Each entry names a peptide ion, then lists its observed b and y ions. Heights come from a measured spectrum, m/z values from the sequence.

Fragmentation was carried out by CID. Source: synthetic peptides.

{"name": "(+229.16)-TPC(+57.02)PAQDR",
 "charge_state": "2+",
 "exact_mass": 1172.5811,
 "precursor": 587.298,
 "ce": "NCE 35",
 "moz": [175.1190, 331.2179, 418.2045, 422.1925, 489.2416, 746.3250, 756.3912, 843.3777, 884.4498, 999.4767],
 "abundance": [100, 380, 20, 20, 20, 40, 130, 999, 80, 360],
 "annotation": ["y1", "b1", "y3", "y7^2", "y4", "y6", "b5", "y7", "b6", "b7"]}

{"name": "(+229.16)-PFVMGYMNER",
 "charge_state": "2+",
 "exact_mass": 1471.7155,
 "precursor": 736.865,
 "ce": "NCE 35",
 "moz": [304.1616, 418.2045, 474.2914, 549.2449, 573.3598, 704.4003, 712.3083, 761.4218, 769.3298, 900.3702, 924.4851, 999.4387, 1055.5255, 1146.5071, 1169.5685, 1298.6111],
 "abundance": [10, 20, 160, 40, 220, 999, 40, 130, 170, 280, 200, 130, 120, 80, 60, 170],
 "annotation": ["y2", "y3", "b2", "y4", "b3", "b4", "y5", "b5", "y6", "y7", "b6", "y8", "b7", "y9", "b8", "b9"]}

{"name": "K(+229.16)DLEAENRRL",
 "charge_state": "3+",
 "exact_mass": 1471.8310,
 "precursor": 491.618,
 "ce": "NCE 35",
 "moz": [279.6772, 444.3041, 473.2921, 500.7803, 558.3470, 586.3762, 593.3249, 715.4188, 915.4985],
 "abundance": [166, 363, 636, 999, 15, 76, 15, 151, 45],
 "annotation": ["y4^2", "y3", "b2", "y8^2", "y4", "b3", "b8^2", "b4", "b6"]}

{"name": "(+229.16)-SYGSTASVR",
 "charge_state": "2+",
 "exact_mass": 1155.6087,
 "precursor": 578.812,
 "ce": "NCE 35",
 "moz": [175.1190, 216.6319, 274.1874, 310.6718, 317.2022, 339.1825, 361.2194, 432.2565, 480.2656, 533.3042, 537.2870, 620.3362, 624.3190, 677.3577, 725.3668, 796.4039, 840.4210, 883.4359, 982.5043],
 "abundance": [430, 40, 110, 40, 320, 30, 60, 110, 280, 120, 210, 110, 200, 470, 350, 440, 529, 749, 999],
 "annotation": ["y1", "y4^2", "y2", "y6^2", "b1", "y7^2", "y3", "y4", "b2", "y5", "b3", "y6", "b4", "y7", "b5", "b6", "y8", "b7", "b8"]}

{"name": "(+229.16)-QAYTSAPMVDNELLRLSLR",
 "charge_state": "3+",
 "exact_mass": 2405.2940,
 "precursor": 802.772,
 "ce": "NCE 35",
 "moz": [358.2288, 375.2350, 429.2659, 435.7978, 488.3191, 557.3406, 592.3292, 614.8541, 644.4202, 664.3882, 693.3769, 729.9085, 757.5043, 778.4349, 780.4089, 813.9534, 851.4460, 857.4694, 870.5883, 907.9933, 948.4988, 959.9984, 989.5250, 1016.5404, 1025.0435, 1060.0564, 1079.5393, 1113.6738, 1116.5984, 1178.6077, 1228.7008, 1293.6346],
 "abundance": [193, 32, 193, 97, 129, 999, 161, 97, 97, 64, 290, 161, 129, 451, 387, 129, 451, 161, 129, 322, 64, 129, 419, 322, 870, 193, 129, 129, 483, 64, 32, 322],
 "annotation": ["b1", "y3", "b2", "y7^2", "y4", "y9^2", "b3", "y10^2", "y5", "y11^2", "b4", "y12^2", "y6", "y13^2", "b5", "y14^2", "b6", "y15^2", "y7", "y16^2", "b7", "b15^2", "y17^2", "b16^2", "y18^2", "b17^2", "b8", "y9", "b18^2", "b9", "y10", "b10"]}

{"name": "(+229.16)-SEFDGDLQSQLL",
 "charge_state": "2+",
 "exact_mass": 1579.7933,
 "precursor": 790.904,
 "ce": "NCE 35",
 "moz": [446.2448, 460.2766, 588.3351, 593.3132, 701.4192, 708.3402, 880.3886, 988.4946, 993.4727, 1121.5312, 1208.5632, 1336.6218],
 "abundance": [125, 375, 250, 624, 125, 125, 375, 125, 500, 999, 125, 500],
 "annotation": ["b2", "y4", "y5", "b3", "y6", "b4", "b6", "y9", "b7", "b8", "b9", "b10"]}

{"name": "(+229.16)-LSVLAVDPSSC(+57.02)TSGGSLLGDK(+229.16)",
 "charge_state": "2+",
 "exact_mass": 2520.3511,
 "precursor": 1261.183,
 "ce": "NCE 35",
 "moz": [376.2757, 430.2863, 491.3027, 529.3547, 548.3242, 642.4388, 661.4082, 713.4759, 774.4922, 797.9008, 812.5443, 861.5243, 918.5458, 927.5712, 975.5672, 1046.5433, 1062.5992, 1111.6560, 1163.6470, 1198.6881, 1323.6776, 1410.7096, 1497.7417, 1594.7944, 1709.8213, 1808.8898, 1879.9269, 1974.0415, 1993.0110],
 "abundance": [70, 70, 10, 110, 70, 190, 20, 280, 20, 20, 240, 20, 30, 999, 40, 20, 30, 20, 60, 20, 20, 30, 10, 609, 110, 40, 50, 10, 20],
 "annotation": ["y1", "b2", "y2", "b3", "y3", "b4", "y4", "b5", "y5", "y14^2", "b6", "y6", "y7", "b7", "y8", "y19^2", "y9", "b9", "y10", "b10", "y11", "y12", "y13", "y14", "y15", "y16", "y17", "b18", "y18"]}

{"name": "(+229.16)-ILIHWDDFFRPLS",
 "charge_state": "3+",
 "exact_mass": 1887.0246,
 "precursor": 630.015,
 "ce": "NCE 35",
 "moz": [316.1867, 343.2543, 353.7443, 441.2294, 446.7840, 456.3383, 472.2878, 504.2974, 561.8109, 569.4224, 591.7825, 619.3562, 635.3451, 660.3120, 706.4813, 708.8793, 716.8541, 766.4246, 773.3961, 786.9299, 835.4562, 881.4516, 892.5606, 996.4785, 1182.5579],
 "abundance": [60, 100, 380, 20, 200, 320, 160, 599, 999, 959, 360, 260, 80, 240, 779, 40, 40, 420, 180, 539, 40, 440, 180, 599, 380],
 "annotation": ["y3", "b1", "b4^2", "y7^2", "b5^2", "b2", "y4", "b6^2", "b7^2", "b3", "y9^2", "y5", "b8^2", "y10^2", "b4", "b9^2", "y11^2", "y6", "y12^2", "b10^2", "b11^2", "y7", "b5", "y8", "y9"]}

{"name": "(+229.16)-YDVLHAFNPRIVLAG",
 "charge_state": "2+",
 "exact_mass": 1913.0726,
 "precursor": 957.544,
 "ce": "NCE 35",
 "moz": [393.2336, 420.2585, 472.3130, 508.2605, 538.2924, 595.3138, 597.8408, 607.3289, 628.4141, 654.3828, 703.9170, 720.4130, 721.8907, 725.4669, 761.4304, 778.4328, 827.9670, 839.5098, 857.4719, 884.5090, 920.0276, 928.5090, 986.5782, 1057.6152, 1075.5774, 1189.6204, 1194.6742, 1286.6731, 1307.7583, 1406.8267, 1521.8536],
 "abundance": [102, 20, 82, 999, 20, 122, 41, 449, 61, 41, 20, 632, 367, 510, 82, 184, 326, 387, 775, 816, 591, 652, 387, 714, 122, 367, 877, 20, 387, 550, 163],
 "annotation": ["b1", "y8^2", "y5", "b2", "b7^2", "b8^2", "y11^2", "b3", "y6", "y12^2", "y13^2", "b4", "b10^2", "y7", "y14^2", "b11^2", "b12^2", "y8", "b5", "b13^2", "b14^2", "b6", "y9", "y10", "b7", "b8", "y11", "b9", "y12", "y13", "y14"]}

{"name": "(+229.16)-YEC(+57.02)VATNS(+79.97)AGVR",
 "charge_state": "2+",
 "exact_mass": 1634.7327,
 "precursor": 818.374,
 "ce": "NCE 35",
 "moz": [274.1874, 331.2088, 342.1472, 393.2336, 402.2459, 428.1896, 477.7238, 522.2761, 557.7392, 569.2443, 622.2605, 682.3068, 683.2872, 781.3752, 784.3349, 852.4123, 855.3720, 953.4600, 954.4404, 1067.5029, 1114.4711, 1234.5012, 1243.5137, 1305.5383, 1362.5598, 1461.6283],
 "abundance": [40, 240, 20, 190, 999, 20, 20, 500, 20, 100, 20, 450, 160, 689, 200, 410, 310, 220, 180, 250, 110, 20, 80, 10, 110, 390],
 "annotation": ["y2", "y3", "y6^2", "b1", "y4", "y8^2", "y9^2", "b2", "y10^2", "y5", "y11^2", "b3", "y6", "b4", "y7", "b5", "y8", "b6", "y9", "b7", "y10", "b8", "y11", "b9", "b10", "b11"]}